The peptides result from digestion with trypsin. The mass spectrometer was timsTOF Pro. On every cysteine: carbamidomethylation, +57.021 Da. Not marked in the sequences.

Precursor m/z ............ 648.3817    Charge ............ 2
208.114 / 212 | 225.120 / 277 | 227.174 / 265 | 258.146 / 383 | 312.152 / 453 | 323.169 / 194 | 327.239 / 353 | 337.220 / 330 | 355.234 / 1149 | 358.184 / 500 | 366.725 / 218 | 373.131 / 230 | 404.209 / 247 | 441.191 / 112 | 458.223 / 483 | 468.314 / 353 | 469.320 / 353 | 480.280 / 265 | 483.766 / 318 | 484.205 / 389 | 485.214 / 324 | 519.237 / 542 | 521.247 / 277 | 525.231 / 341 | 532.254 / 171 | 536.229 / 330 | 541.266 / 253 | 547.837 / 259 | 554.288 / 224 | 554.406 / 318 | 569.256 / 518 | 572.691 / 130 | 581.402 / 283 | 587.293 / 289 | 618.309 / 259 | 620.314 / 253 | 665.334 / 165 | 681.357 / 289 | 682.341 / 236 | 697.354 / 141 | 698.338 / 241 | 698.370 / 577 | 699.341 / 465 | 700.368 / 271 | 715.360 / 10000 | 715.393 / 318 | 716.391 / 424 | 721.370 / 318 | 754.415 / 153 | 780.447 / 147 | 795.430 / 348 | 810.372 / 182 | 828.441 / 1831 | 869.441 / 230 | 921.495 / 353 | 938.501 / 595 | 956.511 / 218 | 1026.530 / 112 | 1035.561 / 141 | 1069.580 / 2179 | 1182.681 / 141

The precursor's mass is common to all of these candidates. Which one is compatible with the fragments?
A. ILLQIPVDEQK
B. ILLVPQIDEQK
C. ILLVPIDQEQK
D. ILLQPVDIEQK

Answer: A

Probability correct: 0.99
Matched peaks: 227.174 b2, 258.146 y2-NH3, 312.152 internal PVD, 355.234 internal LLQ, 358.184 y6(2+), 373.131 internal DEQ, 404.209 y3, 468.314 b4, 519.237 y4, 569.256 internal PVDEQ, 581.402 b5, 618.309 y5, 697.354 y6-H2O, 698.338 y6-NH3, 715.360 y6, 828.441 y7, 938.501 y8-H2O, 956.511 y8, 1069.580 y9, 1182.681 y10